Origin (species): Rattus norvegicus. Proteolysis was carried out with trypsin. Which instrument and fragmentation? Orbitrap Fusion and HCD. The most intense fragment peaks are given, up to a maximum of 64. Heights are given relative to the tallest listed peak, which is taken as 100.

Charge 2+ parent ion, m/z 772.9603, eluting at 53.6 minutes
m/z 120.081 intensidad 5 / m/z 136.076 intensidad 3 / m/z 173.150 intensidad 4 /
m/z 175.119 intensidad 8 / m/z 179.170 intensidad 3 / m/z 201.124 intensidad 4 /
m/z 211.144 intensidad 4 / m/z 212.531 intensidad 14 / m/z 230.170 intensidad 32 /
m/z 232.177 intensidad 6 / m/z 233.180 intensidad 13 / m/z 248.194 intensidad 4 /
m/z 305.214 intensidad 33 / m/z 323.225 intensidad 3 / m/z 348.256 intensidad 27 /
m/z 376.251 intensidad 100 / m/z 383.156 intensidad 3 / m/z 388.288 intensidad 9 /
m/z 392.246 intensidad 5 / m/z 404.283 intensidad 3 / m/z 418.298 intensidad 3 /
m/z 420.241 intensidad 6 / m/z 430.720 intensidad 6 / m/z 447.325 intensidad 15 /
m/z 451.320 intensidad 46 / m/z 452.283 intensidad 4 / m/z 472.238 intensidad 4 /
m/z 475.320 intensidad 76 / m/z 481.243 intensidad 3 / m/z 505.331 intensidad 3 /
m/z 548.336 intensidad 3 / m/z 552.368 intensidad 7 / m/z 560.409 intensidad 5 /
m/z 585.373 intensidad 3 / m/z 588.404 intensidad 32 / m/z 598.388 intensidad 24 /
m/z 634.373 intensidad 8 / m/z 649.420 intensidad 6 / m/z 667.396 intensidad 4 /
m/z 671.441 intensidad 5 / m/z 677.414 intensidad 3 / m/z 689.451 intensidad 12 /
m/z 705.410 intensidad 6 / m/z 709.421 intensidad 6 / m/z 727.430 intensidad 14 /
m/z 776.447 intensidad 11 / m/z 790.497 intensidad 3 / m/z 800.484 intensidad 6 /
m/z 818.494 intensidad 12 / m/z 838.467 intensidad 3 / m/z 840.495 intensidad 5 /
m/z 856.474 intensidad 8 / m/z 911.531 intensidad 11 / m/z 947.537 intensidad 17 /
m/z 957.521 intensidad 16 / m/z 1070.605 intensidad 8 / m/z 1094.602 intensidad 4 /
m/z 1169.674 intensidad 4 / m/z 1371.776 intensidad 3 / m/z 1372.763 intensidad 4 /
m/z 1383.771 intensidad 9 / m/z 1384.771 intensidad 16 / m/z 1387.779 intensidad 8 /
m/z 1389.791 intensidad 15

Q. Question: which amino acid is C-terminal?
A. K, lysine.

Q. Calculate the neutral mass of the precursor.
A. From (m/z − 1.00728) × 2 we get 1543.906 Da.

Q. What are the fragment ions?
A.
y1 +K(+304.21): 451.320
y2 +F: 598.388
y3 +E: 727.430
y4 +E: 856.474
y5 +T: 957.521
y6 +I: 1070.605
y7 +V: 1169.674
b1 +(+304.21)-A: 376.251
b2 +V: 475.320
b3 +I: 588.404
b4 +T: 689.451
b5 +E: 818.494
b6 +E: 947.537
b7 +F: 1094.602
y3-H2O: 709.421
y4-H2O: 838.467
b4-H2O: 671.441
b5-H2O: 800.484
a1: 348.256
a2: 447.325
a3: 560.409
a5: 790.497
immonium F: 120.081
whole tag: 305.214

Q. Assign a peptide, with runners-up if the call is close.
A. (+304.21)-AVITEEFK(+304.21)
Estimated probability: 99%
Not ruled out: -

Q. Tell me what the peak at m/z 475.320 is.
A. The identity of the m/z 475.320 peak is b2: the first 2 residues (AV), charge 1+.

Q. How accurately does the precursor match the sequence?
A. Expected m/z 772.9626; deviation -3.0 ppm.

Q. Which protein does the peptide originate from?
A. Far upstream element binding protein 3 (Fubp3, G3V829), residues 76 to 83.

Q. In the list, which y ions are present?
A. y1, y2, y3, y4, y5, y6 and y7.